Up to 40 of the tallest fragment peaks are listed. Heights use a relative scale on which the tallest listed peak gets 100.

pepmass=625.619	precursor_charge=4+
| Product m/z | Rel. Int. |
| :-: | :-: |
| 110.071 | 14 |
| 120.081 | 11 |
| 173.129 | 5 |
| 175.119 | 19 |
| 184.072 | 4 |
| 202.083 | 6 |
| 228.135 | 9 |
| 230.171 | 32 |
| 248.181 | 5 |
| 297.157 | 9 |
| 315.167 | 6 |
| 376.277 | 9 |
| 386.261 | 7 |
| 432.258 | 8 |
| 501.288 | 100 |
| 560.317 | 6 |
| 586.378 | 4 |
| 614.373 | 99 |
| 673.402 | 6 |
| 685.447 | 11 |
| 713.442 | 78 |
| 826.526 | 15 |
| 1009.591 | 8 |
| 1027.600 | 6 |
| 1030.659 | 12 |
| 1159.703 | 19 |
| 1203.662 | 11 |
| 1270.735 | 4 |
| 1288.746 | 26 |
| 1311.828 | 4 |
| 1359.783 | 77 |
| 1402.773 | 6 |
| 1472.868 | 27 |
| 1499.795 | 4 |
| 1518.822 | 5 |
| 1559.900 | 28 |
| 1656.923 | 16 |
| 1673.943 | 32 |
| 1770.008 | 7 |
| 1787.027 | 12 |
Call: (tmt)-GVDLVLNSLAEEK(tmt)LQASVR, probability 0.99
PTMs: a TMT 6/10/11-plex tag on the N-terminus and a TMT 6/10/11-plex tag on K13; Formula: C104[13C]8H193N27[15N]2O34; Share of listed intensity explained: 90%; Taxon: Homo sapiens; Observed mass: 2498.447 Da; Residues the ladder does not order: G1-V2, A16-V18
Fragment assignments: 175.12 y1, 432.26 y4, 560.32 y5, 673.40 y6, 1030.66 y7, 1159.70 y8, 1288.75 y9, 1359.78 y10, 1472.87 y11, 1559.90 y12, 1673.94 y13, 1787.03 y14, 386.26 b2, 501.29 b3, 614.37 b4, 713.44 b5, 826.53 b6, 1027.60 b8, 1270.74 y9-H2O, 1656.92 y13-NH3, 1770.01 y14-NH3, 1009.59 b8-H2O, 586.38 a4, 685.45 a5, 184.07 int(NS-H2O), 202.08 int(NS), 228.14 int(LN), 297.16 int(LNS-H2O), 315.17 int(LNS), 230.17 tag ion

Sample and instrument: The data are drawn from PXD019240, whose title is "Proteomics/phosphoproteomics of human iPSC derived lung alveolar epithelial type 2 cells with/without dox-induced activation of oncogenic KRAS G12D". Species of origin: Homo sapiens. Protein digestion was performed with trypsin. Instrument | Q Exactive HF-X. Peaks come from MaxQuant's processed lists, in which most multiply charged fragments are given as 1+.